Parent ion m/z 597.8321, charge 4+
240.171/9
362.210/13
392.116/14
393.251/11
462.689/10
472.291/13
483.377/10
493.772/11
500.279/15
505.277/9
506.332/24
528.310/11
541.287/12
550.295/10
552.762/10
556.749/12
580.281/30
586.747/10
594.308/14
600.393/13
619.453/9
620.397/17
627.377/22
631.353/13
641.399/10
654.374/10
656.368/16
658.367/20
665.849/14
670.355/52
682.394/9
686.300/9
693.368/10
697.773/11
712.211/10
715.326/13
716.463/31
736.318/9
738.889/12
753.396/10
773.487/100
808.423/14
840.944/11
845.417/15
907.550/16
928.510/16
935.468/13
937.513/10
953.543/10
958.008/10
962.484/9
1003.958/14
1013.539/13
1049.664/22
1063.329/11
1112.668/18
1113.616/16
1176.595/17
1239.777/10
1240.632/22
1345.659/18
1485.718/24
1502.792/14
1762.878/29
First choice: GKETELKVEVPEYLGPLLFVK
Confidence in the match: 90%
Modifications: none | Formula: C113H182N24O32 | Intensity explained: 28% | Backbone bonds with an ion: 7 of 20 | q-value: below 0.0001 | Organism: Homo sapiens | Observed mass: 2387.299 Da
Peaks accounted for: 393.251 is y3 | 506.332 is y4 | 670.355 is b12++ | 716.463 is y6 | 773.487 is y7 | 808.423 is b14++ | 1113.616 is b10 | 1485.718 is b13-NH3 | 1502.792 is b13

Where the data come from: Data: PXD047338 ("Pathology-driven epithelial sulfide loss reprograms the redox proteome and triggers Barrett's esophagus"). The sample was sourced from Homo sapiens. The digestion used trypsin. Spectrometer: timsTOF Pro 2.